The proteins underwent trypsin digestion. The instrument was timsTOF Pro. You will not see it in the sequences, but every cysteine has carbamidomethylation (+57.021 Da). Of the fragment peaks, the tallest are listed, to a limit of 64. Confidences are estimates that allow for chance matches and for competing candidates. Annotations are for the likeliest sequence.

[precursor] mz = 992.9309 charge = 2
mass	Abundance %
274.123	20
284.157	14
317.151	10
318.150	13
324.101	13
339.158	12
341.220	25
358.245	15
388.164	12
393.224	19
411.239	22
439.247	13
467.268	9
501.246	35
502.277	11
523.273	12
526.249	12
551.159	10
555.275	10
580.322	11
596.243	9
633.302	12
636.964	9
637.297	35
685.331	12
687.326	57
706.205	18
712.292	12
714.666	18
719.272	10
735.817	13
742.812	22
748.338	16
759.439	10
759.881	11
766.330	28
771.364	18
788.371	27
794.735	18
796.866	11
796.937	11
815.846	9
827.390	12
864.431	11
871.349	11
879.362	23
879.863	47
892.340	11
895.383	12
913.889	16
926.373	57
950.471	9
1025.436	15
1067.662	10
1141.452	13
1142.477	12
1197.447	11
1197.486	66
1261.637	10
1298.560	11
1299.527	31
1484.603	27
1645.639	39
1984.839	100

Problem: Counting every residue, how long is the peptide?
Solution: 16 amino acid residues.

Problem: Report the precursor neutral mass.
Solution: Multiplying (m/z − 1.00728) by 2 gives a neutral mass of 1983.847 Da.

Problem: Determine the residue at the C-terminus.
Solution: Arginine, written R.

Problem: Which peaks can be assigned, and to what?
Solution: 393.224 is y3 | 637.297 is y5 | 766.330 is y6 | 926.373 is y7 | 1025.436 is y8 | 1197.486 is y10 | 1484.603 is y12 | 742.812 is y12++ | 879.362 is y14++ | 341.220 is b3 | 501.246 is b4 | 687.326 is b5 | 788.371 is b6 | 748.338 is y6-H2O | 771.364 is b6-NH3 | 827.390 is b7-H2O | 1645.639 is b14-H2O | 1984.839 is precursor | 274.123 is int(LC) | 879.863 is y14++ iso1

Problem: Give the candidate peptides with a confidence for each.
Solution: {"NILCWTGDVCEDEAFR": "99%"}

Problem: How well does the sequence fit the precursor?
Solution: From the calculated m/z, 992.9300, an error of +0.9 ppm follows.

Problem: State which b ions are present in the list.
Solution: b3, b4, b5 and b6.

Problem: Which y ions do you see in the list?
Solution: y3, y5, y6, y7, y8, y10, y12 and y14.